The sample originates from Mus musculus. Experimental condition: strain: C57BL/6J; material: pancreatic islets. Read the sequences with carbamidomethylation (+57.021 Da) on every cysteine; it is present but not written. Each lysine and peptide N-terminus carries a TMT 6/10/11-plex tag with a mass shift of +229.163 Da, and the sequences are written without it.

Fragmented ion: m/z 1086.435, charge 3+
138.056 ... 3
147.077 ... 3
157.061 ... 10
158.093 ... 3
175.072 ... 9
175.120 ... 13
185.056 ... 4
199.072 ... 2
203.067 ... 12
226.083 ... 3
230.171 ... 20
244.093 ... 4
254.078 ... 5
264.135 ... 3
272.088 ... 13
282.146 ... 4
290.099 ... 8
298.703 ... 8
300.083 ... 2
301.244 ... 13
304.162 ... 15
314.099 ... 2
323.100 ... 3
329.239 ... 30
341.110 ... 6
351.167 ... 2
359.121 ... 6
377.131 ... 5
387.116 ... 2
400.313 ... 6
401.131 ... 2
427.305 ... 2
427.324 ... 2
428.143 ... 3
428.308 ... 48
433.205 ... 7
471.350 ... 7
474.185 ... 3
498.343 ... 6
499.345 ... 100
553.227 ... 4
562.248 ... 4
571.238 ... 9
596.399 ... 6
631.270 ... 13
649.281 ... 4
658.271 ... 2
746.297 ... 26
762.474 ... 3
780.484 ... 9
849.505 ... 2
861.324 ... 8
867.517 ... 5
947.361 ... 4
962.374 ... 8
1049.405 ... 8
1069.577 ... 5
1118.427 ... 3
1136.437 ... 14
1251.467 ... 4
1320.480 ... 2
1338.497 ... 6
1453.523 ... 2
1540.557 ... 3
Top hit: VVAPPSSSDSSSDSSSDSDSSTDDS[Phospho]EEER
Estimated probability: 98%
Molecular formula: C119[13C]4H195N33[15N]O67P
Calculated mass: 3256.2739 Da
Matched intensity: 85%
Cleavages seen: 11 of 28
From protein: Bromodomain-containing protein 4 (Brd4, Q9ESU6)
Taxon: Mus musculus
Observed mass: 3256.283 Da
Residues the ladder does not order: P5-S6, S8-D9, S10-S25
Marked peaks: {"b3": 499.345, "b2": 428.308, "b1": 329.239, "y6-98": 746.297, "intact tag": 230.171, "y2": 304.162, "y10-98": 1136.437, "y5-98": 631.270, "a1": 301.244, "y1": 175.120, "internal SSD-18": 272.088, "internal SD": 203.067, "internal SS-18": 157.061, "internal PPSSSD": 571.238, "internal SS": 175.072, "b6": 780.484, "y7-98": 861.324, "y8-98": 962.374, "y9-98": 1049.405, "internal SSD": 290.099, "a3": 471.350, "y3": 433.205, "b4": 596.399, "y12-98": 1338.497, "a2": 400.313, "b9": 1069.577, "b7": 867.517, "internal SSSD": 377.131, "y4": 562.248, "y11-98": 1251.467, "internal PPS": 282.146, "internal SD-18": 185.056, "internal SS-28": 147.077, "b6-18": 762.474, "y14-98": 1540.557, "y1-17": 158.093, "internal PPS-18": 264.135, "internal PSSSD": 474.185, "y13-98": 1453.523, "b7-18": 849.505}